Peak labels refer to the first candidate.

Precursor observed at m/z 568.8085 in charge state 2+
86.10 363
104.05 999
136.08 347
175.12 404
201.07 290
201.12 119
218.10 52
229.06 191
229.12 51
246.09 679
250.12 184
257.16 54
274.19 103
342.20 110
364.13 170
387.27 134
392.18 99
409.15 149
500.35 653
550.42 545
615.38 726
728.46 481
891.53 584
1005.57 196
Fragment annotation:
M immonium: 104.05
y5: 615.38
b2: 246.09
y4: 500.35
y7: 891.53
y6: 728.46
y1: 175.12
L/I immonium: 86.10
Y immonium: 136.08
y8: 1005.57
b2-NH3: 229.06
b3: 409.15
y3: 387.27
LD-CO internal: 201.12
LDI internal: 342.20
y2: 274.19
YLD internal: 392.18
y2-NH3: 257.16
a2: 218.10
LD internal: 229.12
Top hit: MNYLDILVR
ID confidence: very high, 99%
Elemental formula: C51H85N13O14S; Precursor error: -3.1 ppm; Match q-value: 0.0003; Precursor neutral mass: 1135.602 Da; Residues the ladder does not order: none

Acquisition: In terms of species, the sample is from Bos taurus. The sample: strain: TBL20 (BL20 infected with Theileria annulata Hissar); material: extracellular vesicles from culture supernatant; treatment: Theileria annulata infection; time: 12 hours conditioning; medium: RPMI with 20% EV-depleted fetal calf serum; extract: ultracentrifugation EV pellet, tryptic digest. Proteins were cut into peptides with trypsin. Acquisition instrument: Q Exactive.